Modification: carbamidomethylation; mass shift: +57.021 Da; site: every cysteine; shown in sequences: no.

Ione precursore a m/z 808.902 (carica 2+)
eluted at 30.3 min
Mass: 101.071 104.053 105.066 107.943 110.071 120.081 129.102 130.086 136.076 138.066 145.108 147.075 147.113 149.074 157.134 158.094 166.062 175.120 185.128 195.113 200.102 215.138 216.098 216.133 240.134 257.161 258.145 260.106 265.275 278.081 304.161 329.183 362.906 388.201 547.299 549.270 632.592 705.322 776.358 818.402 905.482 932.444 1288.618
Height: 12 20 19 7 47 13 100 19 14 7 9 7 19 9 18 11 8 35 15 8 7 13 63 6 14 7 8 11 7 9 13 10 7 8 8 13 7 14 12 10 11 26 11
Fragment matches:
| m/z | ion |
|---|---|
| 101.071 | imm Q |
| 158.094 | y1-NH3 |
| 175.120 | y1 |
| 216.098 | b2 |
| 329.183 | b3 |
| 705.322 | y7 |
| 818.402 | y8 |
| 932.444 | y9 |
| 1288.618 | y12 |
Possible peptides: {"SQIENINLTNGNSGR": "high, 90%"}
Modifications: none
Chemical formula: C64H109N23O26
Theoretical neutral mass: 1615.7914 Da
Matched intensity: 28%
Protein: Leiomodin-2 (Lmod2, Q3UHZ5)
Residues: 172-186
Taxon: Mus musculus
Residues whose order the peaks leave open: S1-Q2, E4-I6, T9-G14

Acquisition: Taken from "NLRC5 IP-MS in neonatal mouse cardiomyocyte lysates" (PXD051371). Species sampled: Mus musculus. Protease used: trypsin. Measured on Q Exactive HF (HCD).